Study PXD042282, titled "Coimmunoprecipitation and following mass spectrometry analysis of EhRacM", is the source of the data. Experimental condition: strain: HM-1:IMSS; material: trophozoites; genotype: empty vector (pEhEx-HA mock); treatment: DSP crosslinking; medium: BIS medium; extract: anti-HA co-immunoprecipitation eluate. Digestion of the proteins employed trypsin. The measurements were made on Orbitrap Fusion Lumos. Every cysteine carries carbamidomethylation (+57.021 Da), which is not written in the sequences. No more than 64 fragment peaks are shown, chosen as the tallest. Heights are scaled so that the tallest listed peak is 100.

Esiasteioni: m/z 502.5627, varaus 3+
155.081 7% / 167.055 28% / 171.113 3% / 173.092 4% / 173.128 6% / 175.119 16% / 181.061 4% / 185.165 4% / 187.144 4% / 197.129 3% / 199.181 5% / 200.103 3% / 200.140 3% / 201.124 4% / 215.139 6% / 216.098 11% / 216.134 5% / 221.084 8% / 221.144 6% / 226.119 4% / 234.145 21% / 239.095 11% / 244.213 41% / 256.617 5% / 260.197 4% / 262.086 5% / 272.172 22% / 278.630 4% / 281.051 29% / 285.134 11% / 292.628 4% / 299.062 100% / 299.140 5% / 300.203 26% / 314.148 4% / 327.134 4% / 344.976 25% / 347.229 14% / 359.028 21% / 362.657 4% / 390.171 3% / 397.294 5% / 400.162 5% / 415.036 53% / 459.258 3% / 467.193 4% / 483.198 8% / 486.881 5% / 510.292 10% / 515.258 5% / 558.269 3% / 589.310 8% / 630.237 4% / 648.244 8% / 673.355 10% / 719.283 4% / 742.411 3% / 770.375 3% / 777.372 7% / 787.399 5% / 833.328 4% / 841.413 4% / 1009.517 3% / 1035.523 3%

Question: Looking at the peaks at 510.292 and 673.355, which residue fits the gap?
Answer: The gap is 163.063, which matches tyrosine (Y), residue mass 163.063.

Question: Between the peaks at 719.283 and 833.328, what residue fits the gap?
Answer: A difference of 114.045 is observed; it matches asparagine (N), residue mass 114.043.

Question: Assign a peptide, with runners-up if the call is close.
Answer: FHDTM[+15.9949]ANYYLSK
Confidence in the match: very strong

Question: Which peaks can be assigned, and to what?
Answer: 234.145: y2; 347.229: y3; 510.292: y4; 673.355: y5; 787.399: y6; 285.134: b2; 400.162: b3; 648.244: b5; 719.283: b6; 833.328: b7; 216.134: y2-H2O; 770.375: y6-NH3; 841.413: y7-NH3; 483.198: b4-H2O; 630.237: b5-H2O

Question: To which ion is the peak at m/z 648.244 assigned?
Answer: m/z 648.244 is labelled b5, which refers to the first 5 residues (FHDTM), charge 1+.

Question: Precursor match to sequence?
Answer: Referenced to the computed m/z of 502.5625, the error is +0.4 ppm.

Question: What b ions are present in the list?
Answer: b2, b3, b5, b6 and b7.

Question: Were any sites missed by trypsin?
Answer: No missed cleavages.